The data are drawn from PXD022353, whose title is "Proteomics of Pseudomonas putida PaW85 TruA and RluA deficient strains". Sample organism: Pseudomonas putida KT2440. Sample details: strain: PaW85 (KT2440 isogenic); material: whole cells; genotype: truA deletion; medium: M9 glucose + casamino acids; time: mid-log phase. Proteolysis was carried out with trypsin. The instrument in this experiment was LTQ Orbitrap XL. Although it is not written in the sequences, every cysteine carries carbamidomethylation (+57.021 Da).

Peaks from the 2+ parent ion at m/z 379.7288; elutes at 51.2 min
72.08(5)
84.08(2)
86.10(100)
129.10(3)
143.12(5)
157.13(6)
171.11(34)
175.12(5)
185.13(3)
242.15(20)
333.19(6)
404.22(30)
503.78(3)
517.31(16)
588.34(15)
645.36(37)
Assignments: [(175.12, "y1"), (333.19, "y3"), (404.22, "y4"), (517.31, "y5"), (588.34, "y6"), (645.36, "y7"), (171.11, "b2"), (242.15, "b3"), (143.12, "a2"), (157.13, "int. AL-CO"), (185.13, "int. AL"), (86.10, "imm. L/I")]
Ranking:
#1 LGALASAR, 0.99
Mods: none; Molecular formula: C32H59N11O10; Share of listed intensity explained: 96%; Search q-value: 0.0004; Species: Pseudomonas putida; Measured neutral mass: 757.443 Da